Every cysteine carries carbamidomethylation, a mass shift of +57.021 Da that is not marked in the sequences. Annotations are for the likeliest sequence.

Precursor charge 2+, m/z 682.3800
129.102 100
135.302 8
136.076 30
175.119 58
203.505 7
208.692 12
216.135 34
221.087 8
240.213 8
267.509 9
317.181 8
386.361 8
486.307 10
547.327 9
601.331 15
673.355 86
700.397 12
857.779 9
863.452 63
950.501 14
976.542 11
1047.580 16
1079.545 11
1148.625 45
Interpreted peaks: y1 at 175.12 | y5 at 601.33 | y6 at 700.40 | y7 at 863.45 | y8 at 976.54 | y9 at 1047.58 | y10 at 1148.63 | b2 at 216.14 | b3 at 317.18 | imm. Y at 136.08
Interpretation: SKTALYVTPLDR [0.99]
Modified residues: none
Elemental formula: C61H102N16O19
Precursor error: -3.9 ppm
Matched intensity: 49%
Backbone bonds with an ion: 7 of 11
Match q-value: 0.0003
Order not shown by the fragments: S1-K2, T8-D11

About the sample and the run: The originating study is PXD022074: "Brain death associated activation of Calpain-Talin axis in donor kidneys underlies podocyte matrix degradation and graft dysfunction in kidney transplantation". The sample was prepared from Homo sapiens. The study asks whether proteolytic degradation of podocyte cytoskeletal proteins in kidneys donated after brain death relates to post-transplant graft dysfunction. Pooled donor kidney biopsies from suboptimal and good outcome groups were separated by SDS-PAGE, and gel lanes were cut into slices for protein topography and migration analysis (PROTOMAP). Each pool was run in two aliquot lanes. enzyme=trypsin. MS used: Q Exactive HF.